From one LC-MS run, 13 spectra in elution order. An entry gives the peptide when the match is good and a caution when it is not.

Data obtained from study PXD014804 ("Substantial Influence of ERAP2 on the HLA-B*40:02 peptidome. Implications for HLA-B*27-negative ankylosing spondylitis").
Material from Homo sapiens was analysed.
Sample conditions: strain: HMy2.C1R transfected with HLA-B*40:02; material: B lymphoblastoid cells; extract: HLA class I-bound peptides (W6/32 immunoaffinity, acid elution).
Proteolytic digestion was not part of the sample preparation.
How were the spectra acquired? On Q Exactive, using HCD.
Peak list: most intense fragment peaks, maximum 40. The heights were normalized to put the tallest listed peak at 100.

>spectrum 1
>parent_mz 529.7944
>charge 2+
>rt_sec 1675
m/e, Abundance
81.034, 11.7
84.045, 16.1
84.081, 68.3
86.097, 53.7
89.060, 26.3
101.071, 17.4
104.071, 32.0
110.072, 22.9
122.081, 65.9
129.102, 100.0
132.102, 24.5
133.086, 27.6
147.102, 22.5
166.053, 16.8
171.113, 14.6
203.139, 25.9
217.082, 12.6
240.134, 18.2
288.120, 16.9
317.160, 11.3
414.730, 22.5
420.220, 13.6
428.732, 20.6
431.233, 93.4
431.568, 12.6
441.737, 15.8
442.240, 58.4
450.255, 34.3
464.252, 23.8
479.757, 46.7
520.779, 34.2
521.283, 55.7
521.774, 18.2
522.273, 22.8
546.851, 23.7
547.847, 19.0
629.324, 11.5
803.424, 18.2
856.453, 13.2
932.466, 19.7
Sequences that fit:
#1 KEENKQVAL [65%]
Peak assignments: Imm-E-18 84.045, Imm-K-17 84.081, Imm-L/I 86.097, Imm-Q 101.071, y1 132.102, y2 203.139, b2-18 240.134, b7-17^2 420.220, b7^2 428.732, b8^2 464.252, p-17^2 521.283, b5 629.324, b7 856.453

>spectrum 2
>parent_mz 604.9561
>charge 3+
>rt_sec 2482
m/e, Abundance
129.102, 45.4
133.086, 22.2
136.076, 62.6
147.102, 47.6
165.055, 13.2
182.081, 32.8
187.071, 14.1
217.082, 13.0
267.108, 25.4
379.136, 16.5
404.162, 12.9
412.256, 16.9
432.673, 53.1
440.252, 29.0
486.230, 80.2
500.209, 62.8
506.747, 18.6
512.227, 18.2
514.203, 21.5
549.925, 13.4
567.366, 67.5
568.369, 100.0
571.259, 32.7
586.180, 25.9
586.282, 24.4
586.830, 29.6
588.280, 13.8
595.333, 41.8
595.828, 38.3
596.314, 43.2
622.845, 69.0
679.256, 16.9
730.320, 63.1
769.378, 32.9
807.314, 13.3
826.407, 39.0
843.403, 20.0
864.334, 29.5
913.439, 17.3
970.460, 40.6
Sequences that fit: not identified

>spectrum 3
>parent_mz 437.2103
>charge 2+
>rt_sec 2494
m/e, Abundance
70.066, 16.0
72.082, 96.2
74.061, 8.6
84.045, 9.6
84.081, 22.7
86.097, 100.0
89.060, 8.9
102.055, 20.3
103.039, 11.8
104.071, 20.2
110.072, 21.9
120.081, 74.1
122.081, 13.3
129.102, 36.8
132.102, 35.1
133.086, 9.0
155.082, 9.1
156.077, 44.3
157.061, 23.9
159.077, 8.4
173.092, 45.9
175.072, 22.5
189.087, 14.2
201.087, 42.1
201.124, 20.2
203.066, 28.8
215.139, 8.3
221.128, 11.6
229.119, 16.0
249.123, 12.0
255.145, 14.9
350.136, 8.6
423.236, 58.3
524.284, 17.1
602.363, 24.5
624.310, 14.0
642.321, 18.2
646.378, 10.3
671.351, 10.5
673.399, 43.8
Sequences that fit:
#1 SDFTPAVH [90%]
Molecular formula: C39H56N10O13
Calculated monoisotopic mass: 872.4028 Da
Error: +3.7 ppm
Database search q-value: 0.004
Protein match: Hemoglobin subunit alpha (HBA, P01966)
Location: 116-123
Order taken from the database: S1-D2, P5-A6
Peak assignments: Imm-P 70.066, Imm-V 72.082, Imm-T 74.061, Imm-H 110.072, Imm-F 120.081, y1 156.077, a2 175.072, b2 203.066, int. FT-28 221.128, int. FT 249.123, y2 255.145, b3 350.136, y4 423.236, y5 524.284, y6 671.351

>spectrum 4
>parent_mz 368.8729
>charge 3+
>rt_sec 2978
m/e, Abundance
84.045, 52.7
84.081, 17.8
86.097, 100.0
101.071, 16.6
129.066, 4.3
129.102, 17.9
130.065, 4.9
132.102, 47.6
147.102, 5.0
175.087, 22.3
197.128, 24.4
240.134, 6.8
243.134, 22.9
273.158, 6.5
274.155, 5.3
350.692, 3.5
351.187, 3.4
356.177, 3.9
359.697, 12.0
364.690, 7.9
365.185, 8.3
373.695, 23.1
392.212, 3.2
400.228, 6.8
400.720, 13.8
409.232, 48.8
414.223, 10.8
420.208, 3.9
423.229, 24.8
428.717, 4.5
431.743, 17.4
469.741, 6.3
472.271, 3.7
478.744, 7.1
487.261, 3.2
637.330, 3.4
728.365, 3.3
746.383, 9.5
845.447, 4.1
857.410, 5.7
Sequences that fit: unidentified

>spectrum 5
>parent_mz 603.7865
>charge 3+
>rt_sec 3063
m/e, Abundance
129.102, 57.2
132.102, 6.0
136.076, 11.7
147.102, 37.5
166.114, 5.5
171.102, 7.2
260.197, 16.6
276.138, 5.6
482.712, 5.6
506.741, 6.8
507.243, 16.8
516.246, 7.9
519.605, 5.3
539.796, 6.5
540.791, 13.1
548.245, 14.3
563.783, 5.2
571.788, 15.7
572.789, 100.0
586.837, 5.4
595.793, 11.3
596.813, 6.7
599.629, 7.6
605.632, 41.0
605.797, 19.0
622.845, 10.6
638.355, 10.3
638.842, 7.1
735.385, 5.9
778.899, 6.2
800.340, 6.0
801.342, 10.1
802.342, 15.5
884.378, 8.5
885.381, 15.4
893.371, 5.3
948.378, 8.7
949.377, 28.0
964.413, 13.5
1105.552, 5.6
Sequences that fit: no confident match

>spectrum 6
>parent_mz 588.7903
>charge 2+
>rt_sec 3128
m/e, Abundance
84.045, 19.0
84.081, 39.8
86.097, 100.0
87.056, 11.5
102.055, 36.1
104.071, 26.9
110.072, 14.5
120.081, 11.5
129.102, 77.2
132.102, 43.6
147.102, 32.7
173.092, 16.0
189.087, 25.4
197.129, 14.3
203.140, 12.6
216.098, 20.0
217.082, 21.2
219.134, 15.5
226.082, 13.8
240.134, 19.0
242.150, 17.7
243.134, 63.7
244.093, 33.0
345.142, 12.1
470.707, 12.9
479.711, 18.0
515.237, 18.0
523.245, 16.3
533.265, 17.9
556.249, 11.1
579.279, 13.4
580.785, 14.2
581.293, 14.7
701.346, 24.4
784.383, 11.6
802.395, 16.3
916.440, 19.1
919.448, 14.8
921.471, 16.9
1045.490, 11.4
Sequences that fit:
#1 SEKENLTNEL [90%]
Molecular formula: C48H81N13O21
Calculated monoisotopic mass: 1175.5670 Da
Error: -0.8 ppm
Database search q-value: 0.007
Protein match: Centromere protein F (CENPF, P49454)
Location: 2392-2401
Order taken from the database: S1-E2, K3-L6
Peak assignments: Imm-E-18 84.045, Imm-K-17 84.081, Imm-L/I 86.097, Imm-N 87.056, Imm-E 102.055, y1 132.102, a2 189.087, b2 217.082, y2-18 243.134, int. TNE 345.142, b9^2 523.245, b6 701.346, b7-18 784.383, b7 802.395, b8 916.440, b9 1045.490

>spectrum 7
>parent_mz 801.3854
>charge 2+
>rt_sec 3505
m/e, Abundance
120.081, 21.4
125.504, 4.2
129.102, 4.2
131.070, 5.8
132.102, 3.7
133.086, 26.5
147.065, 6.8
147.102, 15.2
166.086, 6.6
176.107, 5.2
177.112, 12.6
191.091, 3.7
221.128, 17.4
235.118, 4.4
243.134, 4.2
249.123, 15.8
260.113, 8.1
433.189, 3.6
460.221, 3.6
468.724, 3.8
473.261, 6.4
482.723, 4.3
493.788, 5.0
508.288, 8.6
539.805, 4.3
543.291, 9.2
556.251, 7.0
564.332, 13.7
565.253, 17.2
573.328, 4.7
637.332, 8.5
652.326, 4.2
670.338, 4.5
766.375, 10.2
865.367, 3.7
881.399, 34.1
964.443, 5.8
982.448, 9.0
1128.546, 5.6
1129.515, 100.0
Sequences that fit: no reliable match

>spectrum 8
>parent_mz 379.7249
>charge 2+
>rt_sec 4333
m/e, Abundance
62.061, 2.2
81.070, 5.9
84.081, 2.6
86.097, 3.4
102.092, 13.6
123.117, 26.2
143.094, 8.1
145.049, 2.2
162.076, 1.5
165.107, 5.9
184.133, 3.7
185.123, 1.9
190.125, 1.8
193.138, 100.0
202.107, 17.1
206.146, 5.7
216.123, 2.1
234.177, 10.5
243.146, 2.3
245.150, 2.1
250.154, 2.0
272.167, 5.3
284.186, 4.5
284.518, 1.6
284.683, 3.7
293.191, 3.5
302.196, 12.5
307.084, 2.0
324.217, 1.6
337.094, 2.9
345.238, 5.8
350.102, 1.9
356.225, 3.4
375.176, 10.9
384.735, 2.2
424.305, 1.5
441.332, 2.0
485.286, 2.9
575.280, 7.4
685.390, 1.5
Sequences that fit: no confident match

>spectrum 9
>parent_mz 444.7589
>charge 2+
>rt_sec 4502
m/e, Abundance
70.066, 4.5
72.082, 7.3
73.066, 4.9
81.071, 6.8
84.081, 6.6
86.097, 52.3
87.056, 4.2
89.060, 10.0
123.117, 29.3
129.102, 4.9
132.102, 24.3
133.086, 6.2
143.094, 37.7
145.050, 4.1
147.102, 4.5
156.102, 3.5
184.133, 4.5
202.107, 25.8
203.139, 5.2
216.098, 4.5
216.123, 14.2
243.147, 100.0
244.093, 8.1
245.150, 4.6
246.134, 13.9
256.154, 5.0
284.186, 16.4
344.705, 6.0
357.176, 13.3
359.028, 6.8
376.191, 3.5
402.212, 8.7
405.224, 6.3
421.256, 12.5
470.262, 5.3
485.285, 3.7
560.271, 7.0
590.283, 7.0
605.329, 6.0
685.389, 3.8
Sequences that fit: unknown

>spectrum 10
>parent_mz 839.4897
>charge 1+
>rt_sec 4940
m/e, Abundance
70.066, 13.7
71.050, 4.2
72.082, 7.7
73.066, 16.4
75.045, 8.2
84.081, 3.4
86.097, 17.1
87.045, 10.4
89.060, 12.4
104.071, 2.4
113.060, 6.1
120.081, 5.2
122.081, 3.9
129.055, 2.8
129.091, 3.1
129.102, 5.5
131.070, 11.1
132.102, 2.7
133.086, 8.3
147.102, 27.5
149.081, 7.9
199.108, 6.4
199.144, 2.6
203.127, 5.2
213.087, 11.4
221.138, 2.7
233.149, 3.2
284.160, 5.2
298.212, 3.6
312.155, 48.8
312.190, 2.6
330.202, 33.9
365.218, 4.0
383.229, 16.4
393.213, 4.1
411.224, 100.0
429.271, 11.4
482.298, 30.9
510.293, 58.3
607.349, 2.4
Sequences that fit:
#1 PDVVVPTL [95%]
Molecular formula: C39H66N8O12
Calculated monoisotopic mass: 838.4800 Da
Error: +2.9 ppm
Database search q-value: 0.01
Protein match: Cytoplasmic dynein 1 heavy chain 1 (DYNC1H1, Q14204)
Location: 2565-2572
Order taken from the database: P1-D2
Peak assignments: Imm-P 70.066, Imm-V 72.082, Imm-L/I 86.097, y1 132.102, int. PT 199.108, int. VV 199.144, b2 213.087, y2 233.149, a3 284.160, int. VVV 298.212, b3 312.155, y3-18 312.190, y3 330.202, a4 383.229, b4-18 393.213, b4 411.224, y4 429.271, a5 482.298, b5 510.293, b6 607.349

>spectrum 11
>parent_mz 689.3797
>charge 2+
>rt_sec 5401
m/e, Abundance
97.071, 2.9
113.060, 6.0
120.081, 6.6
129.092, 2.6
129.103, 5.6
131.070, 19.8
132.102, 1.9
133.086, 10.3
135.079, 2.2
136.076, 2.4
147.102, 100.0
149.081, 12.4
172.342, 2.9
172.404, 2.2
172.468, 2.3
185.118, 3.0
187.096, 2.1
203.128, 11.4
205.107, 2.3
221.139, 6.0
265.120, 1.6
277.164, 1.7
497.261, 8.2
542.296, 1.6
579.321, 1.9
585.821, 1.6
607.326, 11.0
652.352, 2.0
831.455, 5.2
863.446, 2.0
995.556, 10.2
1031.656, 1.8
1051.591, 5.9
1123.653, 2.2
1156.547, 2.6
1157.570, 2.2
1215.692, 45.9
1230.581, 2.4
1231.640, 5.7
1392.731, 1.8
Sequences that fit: unassigned

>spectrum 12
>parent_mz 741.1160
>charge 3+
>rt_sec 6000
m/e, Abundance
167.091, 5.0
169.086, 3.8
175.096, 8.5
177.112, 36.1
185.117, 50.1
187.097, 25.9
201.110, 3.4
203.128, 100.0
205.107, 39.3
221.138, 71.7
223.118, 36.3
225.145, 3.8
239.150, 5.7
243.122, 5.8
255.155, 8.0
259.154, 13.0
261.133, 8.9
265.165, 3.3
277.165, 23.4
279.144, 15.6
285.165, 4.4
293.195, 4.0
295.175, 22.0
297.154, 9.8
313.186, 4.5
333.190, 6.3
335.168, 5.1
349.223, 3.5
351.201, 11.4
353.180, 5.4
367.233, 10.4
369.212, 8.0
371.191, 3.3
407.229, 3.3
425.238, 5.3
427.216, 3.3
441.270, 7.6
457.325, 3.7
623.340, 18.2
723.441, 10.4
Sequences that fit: unknown

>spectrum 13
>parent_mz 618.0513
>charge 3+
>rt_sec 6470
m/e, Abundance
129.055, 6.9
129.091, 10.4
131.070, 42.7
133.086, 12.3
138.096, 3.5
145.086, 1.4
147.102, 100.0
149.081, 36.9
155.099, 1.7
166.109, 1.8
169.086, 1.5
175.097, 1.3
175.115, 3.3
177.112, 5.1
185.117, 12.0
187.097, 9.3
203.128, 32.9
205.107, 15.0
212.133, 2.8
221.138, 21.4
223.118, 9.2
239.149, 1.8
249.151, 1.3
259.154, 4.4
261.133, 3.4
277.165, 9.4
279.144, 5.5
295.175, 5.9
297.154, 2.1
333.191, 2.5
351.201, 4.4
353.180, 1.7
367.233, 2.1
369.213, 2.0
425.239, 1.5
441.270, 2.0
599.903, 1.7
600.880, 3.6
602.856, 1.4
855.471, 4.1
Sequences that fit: unassigned